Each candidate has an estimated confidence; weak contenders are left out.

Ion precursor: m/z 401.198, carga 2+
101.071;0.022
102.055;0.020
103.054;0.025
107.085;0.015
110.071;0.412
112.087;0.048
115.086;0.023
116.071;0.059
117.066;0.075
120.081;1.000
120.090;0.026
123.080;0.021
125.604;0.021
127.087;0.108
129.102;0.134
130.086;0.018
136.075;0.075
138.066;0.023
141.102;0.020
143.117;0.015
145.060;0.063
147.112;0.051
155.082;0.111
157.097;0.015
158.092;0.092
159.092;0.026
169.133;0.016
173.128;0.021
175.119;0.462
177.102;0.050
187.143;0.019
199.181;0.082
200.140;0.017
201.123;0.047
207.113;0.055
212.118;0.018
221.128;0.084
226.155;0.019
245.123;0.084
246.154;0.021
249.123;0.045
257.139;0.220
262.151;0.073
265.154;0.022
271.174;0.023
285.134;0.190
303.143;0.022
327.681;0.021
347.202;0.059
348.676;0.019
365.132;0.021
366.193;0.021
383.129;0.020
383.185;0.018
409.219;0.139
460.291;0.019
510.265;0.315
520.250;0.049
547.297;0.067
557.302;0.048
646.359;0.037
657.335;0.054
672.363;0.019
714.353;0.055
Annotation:
  112.087 imm. R-NH3
  117.066 a2
  120.081 imm. F
  145.060 b2
  158.092 y1-NH3
  175.119 y1
  221.128 int(FT-CO)
  245.123 y2-NH3
  249.123 int(FT)
  262.151 y2
  348.676 y6-H2O++
  409.219 y3
  510.265 y4
  657.335 y5
  714.353 y6
Candidates:
- SGFTFSR: 0.99
Calculated monoisotopic mass: 800.3817 Da; Explained intensity: 51%; Bond coverage: 6 of 6; Source protein: Immunoglobulin gamma-1 heavy chain (P0DOX5); Residues: 25-31; Species: Homo sapiens; Measured neutral mass: 800.381 Da

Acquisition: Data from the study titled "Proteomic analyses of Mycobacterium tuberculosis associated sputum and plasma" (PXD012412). Organisms in this study: Mycobacterium tuberculosis and Homo sapiens. Recorded for this sample: extract: FASP tryptic digest. For digestion, trypsin was used. Acquired on Q Exactive with HCD.